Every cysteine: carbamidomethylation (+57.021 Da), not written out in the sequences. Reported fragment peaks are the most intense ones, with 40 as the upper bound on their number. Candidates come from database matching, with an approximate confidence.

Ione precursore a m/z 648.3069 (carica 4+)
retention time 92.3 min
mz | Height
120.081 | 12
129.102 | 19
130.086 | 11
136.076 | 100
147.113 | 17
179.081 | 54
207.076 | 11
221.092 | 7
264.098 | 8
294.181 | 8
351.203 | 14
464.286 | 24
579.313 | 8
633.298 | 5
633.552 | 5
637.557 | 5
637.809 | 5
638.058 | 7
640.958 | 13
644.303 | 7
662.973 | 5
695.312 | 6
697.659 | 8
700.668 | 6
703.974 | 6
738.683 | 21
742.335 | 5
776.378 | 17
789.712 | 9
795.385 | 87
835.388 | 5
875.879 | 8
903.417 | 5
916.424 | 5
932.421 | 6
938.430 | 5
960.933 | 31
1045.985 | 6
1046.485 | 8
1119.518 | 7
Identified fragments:
mz,ion
147.113,y1 +K
294.181,y2 +F
351.203,y3 +G
464.286,y4 +I
579.313,y5 +D
662.973,y15^3
700.668,y16^3 +I
738.683,y17^3 +N
776.378,y18^3 +L
795.385,y19^3 +G
207.076,b1 +(+43.01)-Y
264.098,b2 +G
129.102,y1-H2O
130.086,y1-NH3
903.417,b7-NH3
179.081,a1
120.081,imm F
136.076,imm Y
Peptide matches:
1. (+43.01)-YGLNICRQCFREYAHDIGFK 80%
2. something unlisted 20%

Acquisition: Origin (species): Trichoplusia ni. Enzyme: trypsin. MS instrument: Orbitrap Exploris 480 | fragmentation: HCD.